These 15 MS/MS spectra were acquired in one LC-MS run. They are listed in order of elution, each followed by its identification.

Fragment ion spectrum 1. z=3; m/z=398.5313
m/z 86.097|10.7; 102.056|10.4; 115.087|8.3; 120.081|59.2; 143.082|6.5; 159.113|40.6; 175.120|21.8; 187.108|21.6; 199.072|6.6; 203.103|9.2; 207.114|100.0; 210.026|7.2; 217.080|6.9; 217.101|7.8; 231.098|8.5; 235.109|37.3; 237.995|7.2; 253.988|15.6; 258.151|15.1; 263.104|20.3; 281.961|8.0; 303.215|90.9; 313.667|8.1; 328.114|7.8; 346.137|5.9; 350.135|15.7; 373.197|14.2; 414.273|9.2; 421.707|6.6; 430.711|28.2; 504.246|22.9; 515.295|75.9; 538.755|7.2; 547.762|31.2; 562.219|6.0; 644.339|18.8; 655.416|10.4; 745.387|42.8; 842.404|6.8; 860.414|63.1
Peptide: VSFDTEPDKR (prob. 99%)
Molecular formula: C51H80N14O19 | Calculated mass: 1192.5724 Da | Bonds covered: 8 of 9
Peak assignments: 175.12 (y1) | 303.22 (y2) | 515.30 (y4) | 258.15 (y4 2+) | 644.34 (y5) | 745.39 (y6) | 373.20 (y6 2+) | 860.41 (y7) | 430.71 (y7 2+) | 504.25 (y8 2+) | 547.76 (y9 2+) | 187.11 (b2) | 313.67 (y5-H2O 2+) | 842.40 (y7-H2O) | 421.71 (y7-H2O 2+) | 538.76 (y9-H2O 2+) | 159.11 (a2) | 203.10 (internal TE-CO) | 207.11 (internal SF-CO) | 231.10 (internal TE) | 235.11 (internal SF) | 263.10 (internal FD) | 350.14 (internal SFD) | 102.06 (E immonium) | 120.08 (F immonium)

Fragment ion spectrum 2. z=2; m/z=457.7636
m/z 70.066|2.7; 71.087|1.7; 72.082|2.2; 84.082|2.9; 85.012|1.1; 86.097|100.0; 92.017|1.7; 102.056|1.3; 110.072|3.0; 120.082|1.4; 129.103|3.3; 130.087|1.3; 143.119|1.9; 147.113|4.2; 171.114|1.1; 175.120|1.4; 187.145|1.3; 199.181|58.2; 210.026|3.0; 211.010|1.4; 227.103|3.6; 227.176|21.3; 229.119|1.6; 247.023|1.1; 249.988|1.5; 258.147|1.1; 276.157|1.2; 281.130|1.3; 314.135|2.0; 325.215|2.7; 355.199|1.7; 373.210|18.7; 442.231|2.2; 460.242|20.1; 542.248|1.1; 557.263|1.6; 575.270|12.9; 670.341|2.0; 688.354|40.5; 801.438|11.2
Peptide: LLLDSPEK (prob. 99%)
Molecular formula: C41H71N9O14 | Calculated mass: 913.5120 Da | Bonds covered: 7 of 7
Peak assignments: 147.11 (y1) | 276.16 (y2) | 373.21 (y3) | 460.24 (y4) | 575.27 (y5) | 688.35 (y6) | 801.44 (y7) | 227.18 (b2) | 129.10 (y1-H2O) | 130.09 (y1-NH3) | 258.15 (y2-H2O) | 355.20 (y3-H2O) | 442.23 (y4-H2O) | 557.26 (y5-H2O) | 670.34 (y6-H2O) | 199.18 (a2) | 227.10 (internal PE) | 229.12 (internal LD) | 314.14 (internal SPE) | 70.07 (P immonium) | 84.08 (K-NH3 immonium) | 86.10 (L/I immonium) | 102.06 (E immonium)

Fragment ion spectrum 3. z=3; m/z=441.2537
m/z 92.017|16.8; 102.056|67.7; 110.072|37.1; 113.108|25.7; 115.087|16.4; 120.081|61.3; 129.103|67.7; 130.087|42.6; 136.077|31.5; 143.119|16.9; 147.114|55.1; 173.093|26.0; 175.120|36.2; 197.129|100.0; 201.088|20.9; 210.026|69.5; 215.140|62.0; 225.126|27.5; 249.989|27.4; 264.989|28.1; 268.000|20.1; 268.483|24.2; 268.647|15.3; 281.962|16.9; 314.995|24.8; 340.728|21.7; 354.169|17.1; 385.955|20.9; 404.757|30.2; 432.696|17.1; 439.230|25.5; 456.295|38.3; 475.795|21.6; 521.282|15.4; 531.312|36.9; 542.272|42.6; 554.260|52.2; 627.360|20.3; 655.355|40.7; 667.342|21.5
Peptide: ELEAAGAHIIAVK (prob. 90%)
Molecular formula: C59H100N16O18 | Calculated mass: 1320.7402 Da | Bonds covered: 4 of 12
Peak assignments: 147.11 (y1) | 340.73 (y6 2+) | 404.76 (y8 2+) | 475.80 (y10 2+) | 129.10 (y1-H2O) | 130.09 (y1-NH3) | 531.31 (y11-H2O 2+) | 225.13 (b2-H2O) | 354.17 (b3-H2O) | 102.06 (a1) | 215.14 (a2) | 110.07 (H immonium)

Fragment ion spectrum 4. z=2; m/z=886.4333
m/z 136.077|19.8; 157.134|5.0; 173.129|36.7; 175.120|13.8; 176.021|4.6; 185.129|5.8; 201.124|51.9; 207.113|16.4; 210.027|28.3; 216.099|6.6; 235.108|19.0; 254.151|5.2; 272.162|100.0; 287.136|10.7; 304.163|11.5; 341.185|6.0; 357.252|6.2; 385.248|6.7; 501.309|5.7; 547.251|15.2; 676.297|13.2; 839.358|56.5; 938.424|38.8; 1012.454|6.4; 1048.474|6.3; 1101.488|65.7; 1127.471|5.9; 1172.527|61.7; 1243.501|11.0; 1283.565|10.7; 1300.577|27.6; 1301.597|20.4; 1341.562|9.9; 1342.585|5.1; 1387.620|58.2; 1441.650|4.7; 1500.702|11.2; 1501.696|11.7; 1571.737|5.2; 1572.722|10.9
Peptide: SIALSQAYVYENEER (prob. 90%)
Molecular formula: C77H118N20O28 | Calculated mass: 1770.8424 Da | Bonds covered: 12 of 14
Peak assignments: 175.12 (y1) | 304.16 (y2) | 547.25 (y4) | 676.30 (y5) | 839.36 (y6) | 938.42 (y7) | 1101.49 (y8) | 1172.53 (y9) | 1300.58 (y10) | 1387.62 (y11) | 1500.70 (y12) | 1571.74 (y13) | 201.12 (b2) | 272.16 (b3) | 385.25 (b4) | 287.14 (y2-NH3) | 1283.57 (y10-NH3) | 254.15 (b3-H2O) | 173.13 (a2) | 357.25 (a4) | 157.13 (internal IA-CO) | 185.13 (internal IA) | 207.11 (internal AY-CO) | 216.10 (internal SQ) | 235.11 (internal AY) | 136.08 (Y immonium) | 1501.70 (y12 iso1)

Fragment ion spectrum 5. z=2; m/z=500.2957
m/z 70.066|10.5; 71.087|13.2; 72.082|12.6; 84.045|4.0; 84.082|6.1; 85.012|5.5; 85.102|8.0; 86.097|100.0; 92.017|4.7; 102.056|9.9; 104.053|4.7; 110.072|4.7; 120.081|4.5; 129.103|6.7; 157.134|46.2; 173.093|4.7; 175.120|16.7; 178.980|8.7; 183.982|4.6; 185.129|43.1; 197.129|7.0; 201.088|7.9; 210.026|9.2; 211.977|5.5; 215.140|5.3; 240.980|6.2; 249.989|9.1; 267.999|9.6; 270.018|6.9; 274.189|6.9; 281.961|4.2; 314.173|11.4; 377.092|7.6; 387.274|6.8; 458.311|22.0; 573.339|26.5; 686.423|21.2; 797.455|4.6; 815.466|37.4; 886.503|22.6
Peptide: LAELDALVR (prob. 99%)
Molecular formula: C44H78N12O14 | Calculated mass: 998.5760 Da | Bonds covered: 8 of 8
Peak assignments: 175.12 (y1) | 274.19 (y2) | 387.27 (y3) | 458.31 (y4) | 573.34 (y5) | 686.42 (y6) | 815.47 (y7) | 886.50 (y8) | 185.13 (b2) | 314.17 (b3) | 797.46 (y7-H2O) | 157.13 (a2) | 173.09 (internal AE-CO) | 201.09 (internal AE) | 72.08 (V immonium) | 84.05 (E-H2O immonium) | 86.10 (L/I immonium) | 102.06 (E immonium)

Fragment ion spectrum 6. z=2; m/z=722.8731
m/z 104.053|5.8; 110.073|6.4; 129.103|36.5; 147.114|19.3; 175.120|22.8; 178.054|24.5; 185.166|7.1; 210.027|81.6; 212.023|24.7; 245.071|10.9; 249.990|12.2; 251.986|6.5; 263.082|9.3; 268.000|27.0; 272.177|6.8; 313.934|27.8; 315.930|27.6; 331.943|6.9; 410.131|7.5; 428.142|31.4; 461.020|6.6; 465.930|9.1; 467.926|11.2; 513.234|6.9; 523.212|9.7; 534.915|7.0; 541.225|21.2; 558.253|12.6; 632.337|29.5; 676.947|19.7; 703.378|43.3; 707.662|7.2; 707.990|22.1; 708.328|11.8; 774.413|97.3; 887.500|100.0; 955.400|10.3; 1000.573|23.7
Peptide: SGEGNILAAAVEASR (prob. 90%)
Molecular formula: C59H101N19O23 | Calculated mass: 1443.7318 Da | Bonds covered: 6 of 14
Peak assignments: 175.12 (y1) | 632.34 (y6) | 703.38 (y7) | 774.41 (y8) | 887.50 (y9) | 1000.57 (y10) | 558.25 (b6) | 428.14 (b5-NH3) | 541.23 (b6-NH3)

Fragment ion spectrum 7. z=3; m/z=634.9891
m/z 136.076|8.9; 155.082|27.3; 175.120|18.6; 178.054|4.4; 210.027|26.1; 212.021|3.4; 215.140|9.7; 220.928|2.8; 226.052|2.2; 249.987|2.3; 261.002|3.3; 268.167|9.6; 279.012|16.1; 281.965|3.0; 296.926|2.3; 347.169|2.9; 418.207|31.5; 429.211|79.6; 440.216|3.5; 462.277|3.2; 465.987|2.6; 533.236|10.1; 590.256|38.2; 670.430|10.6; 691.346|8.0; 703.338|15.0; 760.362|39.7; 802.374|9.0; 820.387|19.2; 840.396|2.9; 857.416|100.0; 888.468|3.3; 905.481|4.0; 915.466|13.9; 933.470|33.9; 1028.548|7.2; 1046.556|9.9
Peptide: ELNDKGYIIPGLGDAGDR (prob. 99%)
Molecular formula: C82H131N23O29 | Calculated mass: 1901.9483 Da | Bonds covered: 10 of 17
Peak assignments: 175.12 (y1) | 347.17 (y3) | 418.21 (y4) | 533.24 (y5) | 590.26 (y6) | 703.34 (y7) | 760.36 (y8) | 857.42 (y9) | 429.21 (y9 2+) | 820.39 (b7) | 933.47 (b8) | 1046.56 (b9) | 840.40 (y9-NH3) | 802.37 (b7-H2O) | 915.47 (b8-H2O) | 1028.55 (b9-H2O) | 215.14 (a2) | 905.48 (a8) | 155.08 (internal PG) | 268.17 (internal IPG) | 440.22 (internal PGLGD) | 462.28 (internal KGYI) | 136.08 (Y immonium)

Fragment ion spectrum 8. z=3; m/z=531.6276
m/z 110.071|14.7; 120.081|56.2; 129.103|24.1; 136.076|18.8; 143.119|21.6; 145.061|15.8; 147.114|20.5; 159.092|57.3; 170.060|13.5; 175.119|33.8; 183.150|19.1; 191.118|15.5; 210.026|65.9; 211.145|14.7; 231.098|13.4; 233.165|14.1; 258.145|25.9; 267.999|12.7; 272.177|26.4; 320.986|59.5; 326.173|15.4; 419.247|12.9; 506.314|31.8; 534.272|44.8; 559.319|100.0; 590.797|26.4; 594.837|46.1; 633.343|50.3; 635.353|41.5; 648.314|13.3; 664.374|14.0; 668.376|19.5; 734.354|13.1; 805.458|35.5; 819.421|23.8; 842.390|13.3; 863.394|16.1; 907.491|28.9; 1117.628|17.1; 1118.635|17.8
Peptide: SGLFAPIDKGAFIEK (prob. 99%)
Molecular formula: C75H117N17O21 | Calculated mass: 1591.8610 Da | Bonds covered: 7 of 14
Peak assignments: 147.11 (y1) | 664.37 (y6) | 907.49 (y8) | 1117.63 (y10) | 559.32 (y10 2+) | 594.84 (y11 2+) | 668.38 (y12 2+) | 145.06 (b2) | 258.15 (b3) | 129.10 (y1-H2O) | 326.17 (internal PID) | 120.08 (F immonium) | 1118.64 (y10 iso1)

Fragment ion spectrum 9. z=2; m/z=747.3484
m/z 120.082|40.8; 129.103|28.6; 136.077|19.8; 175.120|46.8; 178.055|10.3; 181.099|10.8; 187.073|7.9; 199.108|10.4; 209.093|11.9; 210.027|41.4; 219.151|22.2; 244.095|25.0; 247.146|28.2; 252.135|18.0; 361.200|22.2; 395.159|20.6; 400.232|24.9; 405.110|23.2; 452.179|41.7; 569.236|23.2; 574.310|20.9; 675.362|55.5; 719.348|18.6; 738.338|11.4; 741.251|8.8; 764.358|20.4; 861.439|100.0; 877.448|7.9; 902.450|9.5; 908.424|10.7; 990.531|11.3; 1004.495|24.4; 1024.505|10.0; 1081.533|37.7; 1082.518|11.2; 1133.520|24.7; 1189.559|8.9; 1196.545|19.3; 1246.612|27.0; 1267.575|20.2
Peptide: EPADGYWTNVWR (prob. 90%)
Molecular formula: C69H92N18O20 | Calculated mass: 1492.6735 Da | Bonds covered: 8 of 11
Peak assignments: 175.12 (y1) | 361.20 (y2) | 574.31 (y4) | 675.36 (y5) | 861.44 (y6) | 1024.51 (y7) | 1081.53 (y8) | 1196.55 (y9) | 209.09 (b2-H2O) | 395.16 (b4-H2O) | 452.18 (b5-H2O) | 199.11 (a2) | 738.34 (p-H2O 2+) | 187.07 (internal AD) | 244.10 (internal ADG) | 136.08 (Y immonium)

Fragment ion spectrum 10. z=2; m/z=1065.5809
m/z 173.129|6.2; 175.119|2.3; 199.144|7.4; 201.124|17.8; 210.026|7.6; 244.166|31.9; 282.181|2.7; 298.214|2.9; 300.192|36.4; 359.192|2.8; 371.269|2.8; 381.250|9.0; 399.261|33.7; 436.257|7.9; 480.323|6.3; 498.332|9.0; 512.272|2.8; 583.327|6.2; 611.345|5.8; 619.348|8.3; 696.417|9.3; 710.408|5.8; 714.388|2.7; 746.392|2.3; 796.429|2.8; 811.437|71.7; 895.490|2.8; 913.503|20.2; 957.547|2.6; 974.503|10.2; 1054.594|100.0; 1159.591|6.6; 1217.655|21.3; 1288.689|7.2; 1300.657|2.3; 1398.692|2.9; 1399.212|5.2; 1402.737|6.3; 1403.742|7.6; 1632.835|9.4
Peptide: TVVVVTENAYPPLQFIDPK (prob. 99%)
Molecular formula: C100H156N22O29 | Calculated mass: 2129.1409 Da | Bonds covered: 12 of 18
Peak assignments: 244.17 (y2) | 359.19 (y3) | 619.35 (y5) | 957.55 (y8) | 1054.59 (y9) | 1217.66 (y10) | 1288.69 (y11) | 1402.74 (y12) | 1632.84 (y14) | 201.12 (b2) | 300.19 (b3) | 399.26 (b4) | 498.33 (b5) | 913.50 (b9) | 282.18 (b3-H2O) | 381.25 (b4-H2O) | 480.32 (b5-H2O) | 710.41 (b7-H2O) | 895.49 (b9-H2O) | 173.13 (a2) | 371.27 (a4) | 199.14 (internal VV) | 298.21 (internal VVV) | 436.26 (internal PPLQ) | 583.33 (internal PPLQF) | 714.39 (internal PLQFID) | 1403.74 (y12 iso1)

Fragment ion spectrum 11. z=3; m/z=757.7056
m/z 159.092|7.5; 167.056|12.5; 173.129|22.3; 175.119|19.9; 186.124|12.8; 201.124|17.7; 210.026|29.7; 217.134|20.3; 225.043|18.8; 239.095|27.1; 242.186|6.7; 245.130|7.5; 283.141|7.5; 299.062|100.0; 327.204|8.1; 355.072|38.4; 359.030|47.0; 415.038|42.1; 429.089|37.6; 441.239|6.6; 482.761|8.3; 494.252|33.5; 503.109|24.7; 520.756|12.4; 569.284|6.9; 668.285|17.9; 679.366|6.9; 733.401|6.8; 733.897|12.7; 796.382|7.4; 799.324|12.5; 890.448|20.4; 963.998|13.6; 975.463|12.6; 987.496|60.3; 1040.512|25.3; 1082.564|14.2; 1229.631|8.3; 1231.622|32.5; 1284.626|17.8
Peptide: LKAGEC(cam)HLMPFPNAADVAAMK (prob. 90%)
Molecular formula: C99H159N27O28S3 | Calculated mass: 2270.1010 Da | Bonds covered: 6 of 20
Peak assignments: 890.45 (y9) | 987.50 (y10) | 494.25 (y10 2+) | 1231.62 (y12) | 242.19 (b2) | 796.38 (b7) | 1040.51 (b9) | 520.76 (b9 2+) | 569.28 (b10 2+) | 1284.63 (b11) | 283.14 (internal PNA)

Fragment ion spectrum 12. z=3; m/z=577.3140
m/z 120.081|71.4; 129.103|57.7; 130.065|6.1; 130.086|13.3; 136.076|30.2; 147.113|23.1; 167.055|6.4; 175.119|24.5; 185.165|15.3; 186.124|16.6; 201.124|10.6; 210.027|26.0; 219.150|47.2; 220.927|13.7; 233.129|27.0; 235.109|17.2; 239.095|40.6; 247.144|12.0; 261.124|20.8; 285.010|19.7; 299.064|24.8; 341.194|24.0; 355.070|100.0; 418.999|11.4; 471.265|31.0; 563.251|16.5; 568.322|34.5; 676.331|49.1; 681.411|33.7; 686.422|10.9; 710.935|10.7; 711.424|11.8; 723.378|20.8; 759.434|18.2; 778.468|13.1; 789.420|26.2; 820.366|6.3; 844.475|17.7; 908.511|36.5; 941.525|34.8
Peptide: DFGKDIIPYIVQHGK (prob. 99%)
Molecular formula: C81H124N20O22 | Calculated mass: 1728.9199 Da | Bonds covered: 8 of 14
Peak assignments: 147.11 (y1) | 341.19 (y3) | 568.32 (y5) | 681.41 (y6) | 844.48 (y7) | 941.53 (y8) | 471.27 (y8 2+) | 563.25 (b5) | 676.33 (b6) | 789.42 (b7) | 129.10 (y1-H2O) | 130.09 (y1-NH3) | 186.12 (y2-H2O) | 235.11 (a2) | 233.13 (internal PY-CO) | 261.12 (internal PY) | 120.08 (F immonium) | 136.08 (Y immonium)

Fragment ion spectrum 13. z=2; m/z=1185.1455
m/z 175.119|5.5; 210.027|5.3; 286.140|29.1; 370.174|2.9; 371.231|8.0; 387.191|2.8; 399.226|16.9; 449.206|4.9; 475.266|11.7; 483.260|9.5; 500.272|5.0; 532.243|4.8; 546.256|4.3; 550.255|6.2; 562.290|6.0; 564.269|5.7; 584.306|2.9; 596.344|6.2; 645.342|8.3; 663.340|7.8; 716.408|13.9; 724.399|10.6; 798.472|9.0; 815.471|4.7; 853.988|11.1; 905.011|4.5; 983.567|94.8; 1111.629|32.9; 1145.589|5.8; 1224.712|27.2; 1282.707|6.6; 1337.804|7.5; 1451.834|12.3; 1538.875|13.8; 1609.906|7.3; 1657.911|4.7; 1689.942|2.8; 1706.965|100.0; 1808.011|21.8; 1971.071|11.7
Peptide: ADVIYTPASNLLQPAVAAVSAAAR (prob. 99%)
Molecular formula: C105H173N29O33 | Calculated mass: 2368.2751 Da | Bonds covered: 15 of 23
Peak assignments: 175.12 (y1) | 475.27 (y5) | 716.41 (y8) | 815.47 (y9) | 983.57 (y11) | 1111.63 (y12) | 1224.71 (y13) | 1337.80 (y14) | 1451.83 (y15) | 1538.88 (y16) | 1609.91 (y17) | 1706.97 (y18) | 853.99 (y18 2+) | 1808.01 (y19) | 1971.07 (y20) | 286.14 (b3) | 399.23 (b4) | 562.29 (b5) | 663.34 (b6) | 1145.59 (b11) | 1689.94 (y18-NH3) | 371.23 (a4) | 370.17 (internal PASN) | 483.26 (internal PASNL) | 596.34 (internal PASNLL)

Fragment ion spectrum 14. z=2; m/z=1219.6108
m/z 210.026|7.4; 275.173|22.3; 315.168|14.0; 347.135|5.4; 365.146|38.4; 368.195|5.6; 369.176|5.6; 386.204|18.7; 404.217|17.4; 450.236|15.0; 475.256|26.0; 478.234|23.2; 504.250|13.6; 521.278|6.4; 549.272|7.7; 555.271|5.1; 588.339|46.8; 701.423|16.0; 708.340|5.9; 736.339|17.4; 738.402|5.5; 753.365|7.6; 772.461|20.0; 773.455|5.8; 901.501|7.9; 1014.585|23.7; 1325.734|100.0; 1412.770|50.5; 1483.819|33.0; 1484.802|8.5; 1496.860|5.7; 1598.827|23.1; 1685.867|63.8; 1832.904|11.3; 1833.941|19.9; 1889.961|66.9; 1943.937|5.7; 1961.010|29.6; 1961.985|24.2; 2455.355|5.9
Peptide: YSNLAGFSDASPDVLEAILAEGAK (prob. 99%)
Molecular formula: C108H168N26O38 | Calculated mass: 2437.2013 Da | Bonds covered: 17 of 23
Peak assignments: 275.17 (y3) | 404.22 (y4) | 475.26 (y5) | 588.34 (y6) | 701.42 (y7) | 772.46 (y8) | 901.50 (y9) | 1014.59 (y10) | 1325.73 (y13) | 1412.77 (y14) | 1483.82 (y15) | 1598.83 (y16) | 1685.87 (y17) | 1832.90 (y18) | 1889.96 (y19) | 1961.01 (y20) | 365.15 (b3) | 478.23 (b4) | 549.27 (b5) | 753.37 (b7) | 386.20 (y4-H2O) | 1943.94 (y20-NH3) | 347.14 (b3-H2O) | 736.34 (b7-NH3) | 450.24 (a4) | 521.28 (a5) | 315.17 (internal SNL)

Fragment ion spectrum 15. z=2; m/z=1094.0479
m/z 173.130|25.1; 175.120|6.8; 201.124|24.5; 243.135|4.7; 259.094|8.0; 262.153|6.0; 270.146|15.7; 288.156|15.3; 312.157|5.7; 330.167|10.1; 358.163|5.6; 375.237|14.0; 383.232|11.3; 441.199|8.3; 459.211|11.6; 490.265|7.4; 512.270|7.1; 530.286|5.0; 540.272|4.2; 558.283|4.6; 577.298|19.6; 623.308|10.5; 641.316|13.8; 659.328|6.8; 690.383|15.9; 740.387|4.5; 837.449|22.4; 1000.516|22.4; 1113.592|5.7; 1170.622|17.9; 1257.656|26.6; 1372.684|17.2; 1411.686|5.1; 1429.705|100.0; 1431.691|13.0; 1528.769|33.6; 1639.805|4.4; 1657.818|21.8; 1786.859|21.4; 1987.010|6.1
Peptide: TVSIEEVGDSGLYFLSDLSR (prob. 99%)
Molecular formula: C96H151N23O35 | Calculated mass: 2186.0743 Da | Bonds covered: 18 of 19
Peak assignments: 175.12 (y1) | 262.15 (y2) | 375.24 (y3) | 490.27 (y4) | 577.30 (y5) | 690.38 (y6) | 837.45 (y7) | 1000.52 (y8) | 1113.59 (y9) | 1170.62 (y10) | 1257.66 (y11) | 1372.68 (y12) | 1429.71 (y13) | 1528.77 (y14) | 1657.82 (y15) | 1786.86 (y16) | 201.12 (b2) | 288.16 (b3) | 530.29 (b5) | 659.33 (b6) | 1411.69 (y13-H2O) | 1639.81 (y15-H2O) | 270.15 (b3-H2O) | 383.23 (b4-H2O) | 512.27 (b5-H2O) | 641.32 (b6-H2O) | 740.39 (b7-H2O) | 173.13 (a2) | 243.14 (internal IE) | 259.09 (internal EE) | 312.16 (internal SIE-H2O) | 330.17 (internal SIE) | 358.16 (internal EEV) | 459.21 (internal SIEE)

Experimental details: Digest: trypsin. Mass spectrometer used: Q Exactive.